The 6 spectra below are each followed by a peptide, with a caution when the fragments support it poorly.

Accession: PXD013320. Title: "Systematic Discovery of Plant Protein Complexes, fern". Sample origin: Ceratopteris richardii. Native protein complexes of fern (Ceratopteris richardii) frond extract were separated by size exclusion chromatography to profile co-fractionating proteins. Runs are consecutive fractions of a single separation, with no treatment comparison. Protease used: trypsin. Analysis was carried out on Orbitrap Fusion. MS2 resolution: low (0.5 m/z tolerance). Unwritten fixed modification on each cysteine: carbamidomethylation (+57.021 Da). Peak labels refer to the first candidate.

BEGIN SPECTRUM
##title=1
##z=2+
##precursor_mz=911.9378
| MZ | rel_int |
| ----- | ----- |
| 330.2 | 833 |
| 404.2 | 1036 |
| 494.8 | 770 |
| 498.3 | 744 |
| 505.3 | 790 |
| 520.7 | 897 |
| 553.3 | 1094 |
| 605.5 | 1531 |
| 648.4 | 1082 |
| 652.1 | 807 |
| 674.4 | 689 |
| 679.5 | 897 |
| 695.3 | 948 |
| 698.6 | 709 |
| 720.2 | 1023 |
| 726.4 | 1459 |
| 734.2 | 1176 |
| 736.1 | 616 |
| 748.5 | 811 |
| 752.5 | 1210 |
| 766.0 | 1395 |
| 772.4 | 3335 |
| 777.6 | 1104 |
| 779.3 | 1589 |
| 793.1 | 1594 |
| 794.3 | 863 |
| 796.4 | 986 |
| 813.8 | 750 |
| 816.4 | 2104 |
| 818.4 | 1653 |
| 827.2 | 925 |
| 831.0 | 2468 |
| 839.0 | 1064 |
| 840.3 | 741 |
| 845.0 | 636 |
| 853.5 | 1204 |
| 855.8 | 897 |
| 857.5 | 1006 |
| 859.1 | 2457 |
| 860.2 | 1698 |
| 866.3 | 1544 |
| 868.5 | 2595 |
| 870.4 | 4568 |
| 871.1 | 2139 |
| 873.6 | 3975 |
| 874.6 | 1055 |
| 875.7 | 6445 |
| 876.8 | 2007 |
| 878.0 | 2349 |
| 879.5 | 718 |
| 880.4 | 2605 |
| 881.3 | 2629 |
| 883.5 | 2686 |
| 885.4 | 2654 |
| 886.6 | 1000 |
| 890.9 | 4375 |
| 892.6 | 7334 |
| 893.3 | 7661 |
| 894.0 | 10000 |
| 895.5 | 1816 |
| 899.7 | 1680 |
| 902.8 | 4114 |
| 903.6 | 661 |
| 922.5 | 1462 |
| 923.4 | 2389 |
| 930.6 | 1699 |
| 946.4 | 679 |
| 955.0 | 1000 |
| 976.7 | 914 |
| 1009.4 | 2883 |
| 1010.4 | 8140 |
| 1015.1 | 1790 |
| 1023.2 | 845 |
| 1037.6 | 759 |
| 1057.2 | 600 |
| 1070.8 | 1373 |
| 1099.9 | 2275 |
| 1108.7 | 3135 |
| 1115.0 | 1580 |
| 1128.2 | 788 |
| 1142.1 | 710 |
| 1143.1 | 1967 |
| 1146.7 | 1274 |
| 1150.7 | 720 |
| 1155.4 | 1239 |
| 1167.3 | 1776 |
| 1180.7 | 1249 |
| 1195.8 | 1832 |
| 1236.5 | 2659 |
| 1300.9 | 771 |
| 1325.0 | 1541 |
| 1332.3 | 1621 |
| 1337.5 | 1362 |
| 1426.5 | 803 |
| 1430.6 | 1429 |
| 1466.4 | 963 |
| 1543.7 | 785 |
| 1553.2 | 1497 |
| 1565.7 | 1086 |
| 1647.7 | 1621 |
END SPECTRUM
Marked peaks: 752.5 = y6 | 922.5 = y8 | 1009.4 = y9 | 505.3 = y9++ | 1108.7 = y10 | 1236.5 = y11 | 1565.7 = y14 | 1647.7 = b15 | 734.2 = y6-H2O | 796.4 = b7-NH3 | 883.5 = b8-NH3 | 1430.6 = b13-NH3 | 902.8 = precursor-H2O++
Suggested sequence: QQIESQVSGLM(ox)TEAER as its M+1 isotope
Confidence: leaning, 80%
Not ruled out: another sequence or form [doubtful, 20%]
Precursor neutral mass: 1821.861 Da (M+1 peak)

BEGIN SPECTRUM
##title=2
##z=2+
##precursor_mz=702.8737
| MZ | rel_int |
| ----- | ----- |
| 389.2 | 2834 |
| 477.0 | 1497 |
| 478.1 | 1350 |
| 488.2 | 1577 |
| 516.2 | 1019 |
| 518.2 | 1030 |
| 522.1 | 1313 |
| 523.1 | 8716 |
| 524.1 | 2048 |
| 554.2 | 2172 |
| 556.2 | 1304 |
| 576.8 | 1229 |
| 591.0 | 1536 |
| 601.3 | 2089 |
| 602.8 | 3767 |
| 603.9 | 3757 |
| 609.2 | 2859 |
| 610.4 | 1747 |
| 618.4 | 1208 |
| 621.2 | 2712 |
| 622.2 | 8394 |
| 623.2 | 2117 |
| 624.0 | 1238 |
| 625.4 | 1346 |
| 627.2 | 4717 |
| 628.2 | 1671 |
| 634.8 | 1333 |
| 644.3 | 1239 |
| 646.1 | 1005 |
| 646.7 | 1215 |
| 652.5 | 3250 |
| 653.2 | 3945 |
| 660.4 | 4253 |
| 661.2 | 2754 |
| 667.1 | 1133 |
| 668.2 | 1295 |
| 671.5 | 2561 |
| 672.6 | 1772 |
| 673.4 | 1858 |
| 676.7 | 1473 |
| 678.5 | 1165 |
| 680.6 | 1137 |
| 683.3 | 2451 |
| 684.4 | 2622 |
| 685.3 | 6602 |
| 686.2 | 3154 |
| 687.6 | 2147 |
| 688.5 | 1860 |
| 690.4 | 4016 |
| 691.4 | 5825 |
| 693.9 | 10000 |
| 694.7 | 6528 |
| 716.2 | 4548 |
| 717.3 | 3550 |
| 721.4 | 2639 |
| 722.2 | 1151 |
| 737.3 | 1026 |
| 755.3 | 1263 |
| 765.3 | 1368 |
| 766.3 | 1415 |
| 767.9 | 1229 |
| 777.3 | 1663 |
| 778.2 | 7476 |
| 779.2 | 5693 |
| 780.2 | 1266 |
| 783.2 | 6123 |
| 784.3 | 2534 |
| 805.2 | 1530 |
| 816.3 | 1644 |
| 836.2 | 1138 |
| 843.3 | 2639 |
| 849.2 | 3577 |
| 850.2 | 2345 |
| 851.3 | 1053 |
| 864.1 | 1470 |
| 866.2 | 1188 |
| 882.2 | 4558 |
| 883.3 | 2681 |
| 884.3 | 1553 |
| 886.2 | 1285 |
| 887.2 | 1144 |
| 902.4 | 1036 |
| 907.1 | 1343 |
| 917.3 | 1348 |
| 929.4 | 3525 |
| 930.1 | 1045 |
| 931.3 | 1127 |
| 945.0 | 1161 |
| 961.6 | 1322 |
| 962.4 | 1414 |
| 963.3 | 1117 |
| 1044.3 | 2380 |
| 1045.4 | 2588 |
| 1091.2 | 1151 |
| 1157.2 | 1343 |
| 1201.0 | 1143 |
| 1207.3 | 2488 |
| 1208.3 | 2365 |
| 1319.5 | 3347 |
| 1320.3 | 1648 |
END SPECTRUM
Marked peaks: 523.1 = y5 | 622.2 = y6 | 778.2 = y8 | 849.2 = y9 | 962.4 = y10 | 602.8 = y12++ | 652.5 = y13++ | 556.2 = b5 | 627.2 = b6 | 783.2 = b8 | 882.2 = b9 | 609.2 = b6-H2O | 765.3 = b8-H2O | 693.9 = precursor-H2O++ | 524.1 = y5 isotope | 623.2 = y6 isotope | 628.2 = b6 isotope | 784.3 = b8 isotope | 850.2 = y9 isotope | 883.3 = b9 isotope
Suggested sequence: TVLELAGVVN(deam)GM(ox)GK
Confidence: fairly confident, 90%
Not ruled out: nothing close
Explained intensity: 33%
Bonds covered: 7 of 13
Source protein: Small ribosomal subunit protein uS5c (KP509_31G051100, A0A8T2QZX0)
Precursor neutral mass: 1403.733 Da
Residues whose order the peaks leave open: L3-E4, G7-V8, N10-K14

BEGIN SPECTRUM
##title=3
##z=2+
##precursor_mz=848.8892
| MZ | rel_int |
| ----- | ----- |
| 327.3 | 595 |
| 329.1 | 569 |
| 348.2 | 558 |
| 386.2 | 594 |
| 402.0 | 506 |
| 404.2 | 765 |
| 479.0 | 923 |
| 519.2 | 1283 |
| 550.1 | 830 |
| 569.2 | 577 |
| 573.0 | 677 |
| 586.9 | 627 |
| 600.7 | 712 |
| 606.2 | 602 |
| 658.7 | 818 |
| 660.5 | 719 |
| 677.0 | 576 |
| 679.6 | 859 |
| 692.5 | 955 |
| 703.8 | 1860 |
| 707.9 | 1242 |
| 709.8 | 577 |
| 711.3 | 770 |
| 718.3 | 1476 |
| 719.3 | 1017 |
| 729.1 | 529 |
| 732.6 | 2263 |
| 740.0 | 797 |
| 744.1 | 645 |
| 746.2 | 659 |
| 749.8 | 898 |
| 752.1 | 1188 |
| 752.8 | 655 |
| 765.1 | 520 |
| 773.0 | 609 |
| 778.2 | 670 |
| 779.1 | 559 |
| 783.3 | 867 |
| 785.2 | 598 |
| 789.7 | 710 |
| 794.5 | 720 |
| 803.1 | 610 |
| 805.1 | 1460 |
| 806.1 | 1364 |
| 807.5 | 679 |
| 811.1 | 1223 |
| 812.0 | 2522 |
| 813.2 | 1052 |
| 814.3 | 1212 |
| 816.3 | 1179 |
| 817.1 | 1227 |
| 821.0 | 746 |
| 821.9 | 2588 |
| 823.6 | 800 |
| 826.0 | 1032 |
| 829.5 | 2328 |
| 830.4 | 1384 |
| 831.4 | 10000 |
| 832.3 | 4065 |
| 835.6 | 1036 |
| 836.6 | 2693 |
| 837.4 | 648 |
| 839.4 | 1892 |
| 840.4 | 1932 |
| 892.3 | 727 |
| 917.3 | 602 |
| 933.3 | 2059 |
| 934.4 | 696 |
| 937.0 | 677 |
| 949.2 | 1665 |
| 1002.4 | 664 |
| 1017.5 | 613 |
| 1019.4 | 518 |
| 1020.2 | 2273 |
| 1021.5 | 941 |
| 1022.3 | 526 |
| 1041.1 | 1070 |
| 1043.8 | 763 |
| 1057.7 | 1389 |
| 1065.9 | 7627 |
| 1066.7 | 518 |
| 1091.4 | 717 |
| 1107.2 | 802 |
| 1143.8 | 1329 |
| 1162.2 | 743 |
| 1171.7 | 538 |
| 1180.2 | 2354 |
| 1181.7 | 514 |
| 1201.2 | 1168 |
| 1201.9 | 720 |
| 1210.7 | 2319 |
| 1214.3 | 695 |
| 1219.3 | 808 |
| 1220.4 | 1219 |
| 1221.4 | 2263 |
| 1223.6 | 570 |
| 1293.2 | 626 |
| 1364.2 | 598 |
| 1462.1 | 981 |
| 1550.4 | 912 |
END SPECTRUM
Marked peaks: 404.2 = y4 | 519.2 = y5 | 718.3 = y7 | 933.3 = y9 | 1020.2 = y10 | 1091.4 = y11 | 1220.4 = y12 | 348.2 = b3 | 606.2 = b5 | 677.0 = b6 | 892.3 = b8 | 1107.2 = b10 | 1550.4 = b15 | 329.1 = y3-H2O | 386.2 = y4-H2O | 1002.4 = y10-H2O | 746.2 = b7-H2O | 805.1 = y8 or y15++ | 934.4 = y9 isotope
Suggested sequence: SM(ox)LEEASQSQAN(deam)GSLK
Confidence: fairly confident, 90%
Not ruled out: nothing close
Explained intensity: 15%
Bonds covered: 11 of 15
Source protein: 26S proteasome non-ATPase regulatory subunit 1 homolog (KP509_24G027100, A0A8T2RTB6)
Precursor neutral mass: 1695.764 Da
Residues whose order the peaks leave open: S1-L3, G13-L15

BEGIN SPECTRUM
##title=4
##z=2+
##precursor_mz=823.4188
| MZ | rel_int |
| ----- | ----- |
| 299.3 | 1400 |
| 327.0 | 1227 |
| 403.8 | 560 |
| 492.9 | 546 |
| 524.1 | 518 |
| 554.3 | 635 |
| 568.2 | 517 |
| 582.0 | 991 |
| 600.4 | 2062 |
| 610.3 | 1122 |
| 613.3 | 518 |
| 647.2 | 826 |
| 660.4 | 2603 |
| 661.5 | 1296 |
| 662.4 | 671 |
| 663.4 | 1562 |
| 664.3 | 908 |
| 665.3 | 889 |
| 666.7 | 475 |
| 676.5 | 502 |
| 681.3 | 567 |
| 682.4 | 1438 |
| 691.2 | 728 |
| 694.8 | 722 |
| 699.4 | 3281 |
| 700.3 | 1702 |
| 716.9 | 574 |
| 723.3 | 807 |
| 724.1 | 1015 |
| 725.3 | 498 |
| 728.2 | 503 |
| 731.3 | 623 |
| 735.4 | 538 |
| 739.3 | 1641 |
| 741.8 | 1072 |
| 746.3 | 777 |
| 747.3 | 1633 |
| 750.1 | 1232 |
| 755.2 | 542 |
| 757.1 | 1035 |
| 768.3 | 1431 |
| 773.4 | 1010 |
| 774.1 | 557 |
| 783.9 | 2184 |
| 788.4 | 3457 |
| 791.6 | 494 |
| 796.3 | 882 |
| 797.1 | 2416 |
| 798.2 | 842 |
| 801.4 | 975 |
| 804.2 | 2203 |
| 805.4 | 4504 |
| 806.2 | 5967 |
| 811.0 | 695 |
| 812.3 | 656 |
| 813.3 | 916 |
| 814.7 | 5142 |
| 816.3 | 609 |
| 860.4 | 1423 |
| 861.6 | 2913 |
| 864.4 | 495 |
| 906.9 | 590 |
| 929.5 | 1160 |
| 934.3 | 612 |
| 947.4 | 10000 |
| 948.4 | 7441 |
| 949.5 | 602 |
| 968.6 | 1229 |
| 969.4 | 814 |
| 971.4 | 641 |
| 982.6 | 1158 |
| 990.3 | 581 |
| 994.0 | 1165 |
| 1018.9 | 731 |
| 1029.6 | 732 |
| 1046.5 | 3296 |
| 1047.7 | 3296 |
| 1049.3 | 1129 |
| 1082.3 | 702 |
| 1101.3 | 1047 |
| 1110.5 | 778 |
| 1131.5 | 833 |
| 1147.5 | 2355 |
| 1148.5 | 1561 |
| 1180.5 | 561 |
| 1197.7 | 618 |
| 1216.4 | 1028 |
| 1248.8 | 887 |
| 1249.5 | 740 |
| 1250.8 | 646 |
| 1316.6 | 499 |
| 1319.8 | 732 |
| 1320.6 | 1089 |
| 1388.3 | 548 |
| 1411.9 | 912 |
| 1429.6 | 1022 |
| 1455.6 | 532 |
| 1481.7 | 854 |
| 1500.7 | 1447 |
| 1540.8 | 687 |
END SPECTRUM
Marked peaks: 773.4 = y7 | 860.4 = y8 | 947.4 = y9 | 1046.5 = y10 | 1147.5 = y11 | 1248.8 = y12 | 1319.8 = y13 | 741.8 = y14++ | 327.0 = b2 | 600.4 = b5 | 699.4 = b6 | 1101.3 = b10 | 1216.4 = b11 | 929.5 = y9-H2O | 1029.6 = y10-NH3 | 582.0 = b5-H2O | 681.3 = b6-H2O | 768.3 = b7-H2O | 968.6 = b9-H2O | 1481.7 = b14-H2O | 299.3 = a2 | 660.4 = y6 or y13++ | 814.7 = precursor-H2O++ | 700.3 = b6 isotope | 948.4 = y9 isotope | 969.4 = b9-H2O isotope | 1148.5 = y11 isotope
Suggested sequence: YYATTVSSLN(deam)DVLAK
Confidence: fairly confident, 95%
Not ruled out: nothing close
Explained intensity: 42%
Bonds covered: 10 of 14
Source protein: Photosystem II subunit Q-2 (KP509_07G029100, A0A8T2UFL2)
Precursor neutral mass: 1644.823 Da
Residues whose order the peaks leave open: L9-N10, V12-K15

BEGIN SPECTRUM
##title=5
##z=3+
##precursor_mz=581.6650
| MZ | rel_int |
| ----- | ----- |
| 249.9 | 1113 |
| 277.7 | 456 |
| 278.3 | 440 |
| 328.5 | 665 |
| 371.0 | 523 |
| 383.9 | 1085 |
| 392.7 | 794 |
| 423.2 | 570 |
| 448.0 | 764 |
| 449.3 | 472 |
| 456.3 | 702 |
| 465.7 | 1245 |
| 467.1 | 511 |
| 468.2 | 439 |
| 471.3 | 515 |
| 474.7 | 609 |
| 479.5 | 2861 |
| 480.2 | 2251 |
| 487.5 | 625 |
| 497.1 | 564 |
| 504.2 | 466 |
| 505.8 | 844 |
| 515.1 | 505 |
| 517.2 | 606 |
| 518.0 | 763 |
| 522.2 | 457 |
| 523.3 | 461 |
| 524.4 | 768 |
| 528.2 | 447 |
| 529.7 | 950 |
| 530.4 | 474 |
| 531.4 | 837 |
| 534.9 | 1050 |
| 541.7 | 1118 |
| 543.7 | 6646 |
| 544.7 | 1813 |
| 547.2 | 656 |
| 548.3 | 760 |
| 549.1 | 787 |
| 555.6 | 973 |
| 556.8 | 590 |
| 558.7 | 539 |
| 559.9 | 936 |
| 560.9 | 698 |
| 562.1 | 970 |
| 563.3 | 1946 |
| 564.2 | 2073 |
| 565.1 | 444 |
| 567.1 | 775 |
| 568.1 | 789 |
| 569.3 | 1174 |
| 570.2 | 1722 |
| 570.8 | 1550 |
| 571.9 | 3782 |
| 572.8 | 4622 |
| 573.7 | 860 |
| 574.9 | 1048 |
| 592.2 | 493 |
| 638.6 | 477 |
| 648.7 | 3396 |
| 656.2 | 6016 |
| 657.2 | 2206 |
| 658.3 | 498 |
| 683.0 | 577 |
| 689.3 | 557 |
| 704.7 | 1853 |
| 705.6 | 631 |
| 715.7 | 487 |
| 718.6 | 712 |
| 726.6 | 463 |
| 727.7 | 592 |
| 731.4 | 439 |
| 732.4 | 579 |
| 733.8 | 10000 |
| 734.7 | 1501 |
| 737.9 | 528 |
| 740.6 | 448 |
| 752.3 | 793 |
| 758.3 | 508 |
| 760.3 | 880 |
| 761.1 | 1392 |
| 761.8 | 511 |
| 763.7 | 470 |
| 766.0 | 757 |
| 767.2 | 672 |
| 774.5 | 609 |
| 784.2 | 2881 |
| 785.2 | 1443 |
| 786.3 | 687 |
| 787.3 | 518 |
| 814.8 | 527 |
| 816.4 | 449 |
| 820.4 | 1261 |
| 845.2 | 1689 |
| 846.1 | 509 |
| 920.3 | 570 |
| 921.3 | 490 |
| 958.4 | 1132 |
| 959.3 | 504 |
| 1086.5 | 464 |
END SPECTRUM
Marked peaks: 656.2 = y6 | 784.2 = y7 | 505.8 = y9++ | 570.2 = y10++ | 504.2 = b4 | 845.2 = b7 | 958.4 = b8 | 479.5 = b8++ | 1086.5 = b9 | 543.7 = b9++ | 733.8 = b13++ | 657.2 = y6 isotope | 785.2 = y7 isotope | 846.1 = b7 isotope | 959.3 = b8 isotope
Suggested sequence: VKM(ox)EVELIQPVAIEK as its M+1 isotope
Confidence: confident, 99%
Not ruled out: nothing close
Explained intensity: 34%
Bonds covered: 7 of 14
Source protein: Elongation factor Tu (KP509_10G078000, A0A8T2TYX6)
Precursor neutral mass: 1741.973 Da (M+1 peak)
Residues whose order the peaks leave open: V1-E4, P10-I13, E14-K15

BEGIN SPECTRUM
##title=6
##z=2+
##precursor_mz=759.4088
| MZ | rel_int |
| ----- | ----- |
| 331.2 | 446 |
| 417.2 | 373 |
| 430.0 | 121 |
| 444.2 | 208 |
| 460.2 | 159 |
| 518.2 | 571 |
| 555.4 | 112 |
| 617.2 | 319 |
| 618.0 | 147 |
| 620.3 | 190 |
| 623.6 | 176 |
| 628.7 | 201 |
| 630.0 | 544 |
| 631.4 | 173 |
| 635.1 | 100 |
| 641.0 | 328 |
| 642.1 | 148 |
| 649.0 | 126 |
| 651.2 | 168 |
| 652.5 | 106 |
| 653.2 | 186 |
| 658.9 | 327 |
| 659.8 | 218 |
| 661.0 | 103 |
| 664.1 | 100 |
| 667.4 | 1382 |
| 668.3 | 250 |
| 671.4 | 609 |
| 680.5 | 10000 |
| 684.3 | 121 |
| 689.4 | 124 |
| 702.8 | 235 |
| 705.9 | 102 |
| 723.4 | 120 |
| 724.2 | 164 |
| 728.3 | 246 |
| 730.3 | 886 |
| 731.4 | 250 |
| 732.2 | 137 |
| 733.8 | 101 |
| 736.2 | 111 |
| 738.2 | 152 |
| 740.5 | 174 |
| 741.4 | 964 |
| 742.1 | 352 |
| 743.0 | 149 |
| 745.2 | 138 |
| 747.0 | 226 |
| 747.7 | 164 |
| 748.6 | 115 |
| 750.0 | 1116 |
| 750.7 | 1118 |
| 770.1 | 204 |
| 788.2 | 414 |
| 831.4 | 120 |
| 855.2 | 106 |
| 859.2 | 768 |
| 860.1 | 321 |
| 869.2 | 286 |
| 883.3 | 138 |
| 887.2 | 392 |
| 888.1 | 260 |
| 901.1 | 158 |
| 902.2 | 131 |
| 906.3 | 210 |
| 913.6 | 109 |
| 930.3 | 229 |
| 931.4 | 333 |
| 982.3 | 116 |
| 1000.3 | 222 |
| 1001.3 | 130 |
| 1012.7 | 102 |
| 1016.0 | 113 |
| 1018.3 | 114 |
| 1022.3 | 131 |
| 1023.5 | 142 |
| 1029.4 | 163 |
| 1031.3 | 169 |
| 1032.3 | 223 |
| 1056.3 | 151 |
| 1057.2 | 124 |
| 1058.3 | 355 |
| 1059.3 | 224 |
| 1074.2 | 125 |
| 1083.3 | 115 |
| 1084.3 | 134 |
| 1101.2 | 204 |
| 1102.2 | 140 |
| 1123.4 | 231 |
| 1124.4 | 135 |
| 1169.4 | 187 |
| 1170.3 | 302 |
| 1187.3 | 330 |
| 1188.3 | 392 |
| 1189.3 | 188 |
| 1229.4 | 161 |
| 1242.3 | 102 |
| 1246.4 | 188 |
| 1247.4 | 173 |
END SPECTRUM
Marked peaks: 417.2 = y5 | 518.2 = y6 | 617.2 = y7 | 730.3 = y8 | 930.3 = y10 | 680.5 = y14++ | 788.2 = b8 | 1000.3 = b10 | 770.1 = b8-H2O | 750.0 = precursor-H2O++ | 731.4 = y8 isotope | 1001.3 = b10 isotope
Suggested sequence: ASPGFQTVLVTGAGGR
Confidence: confident, 99%
Not ruled out: nothing close
Explained intensity: 42%
Bonds covered: 6 of 15
Source protein: NAD(P)-binding domain-containing protein (KP509_28G042600, A0A8T2RDC5)
Precursor neutral mass: 1516.803 Da
Residues whose order the peaks leave open: A1-S2, P3-Q6, T7-V8, G12-R16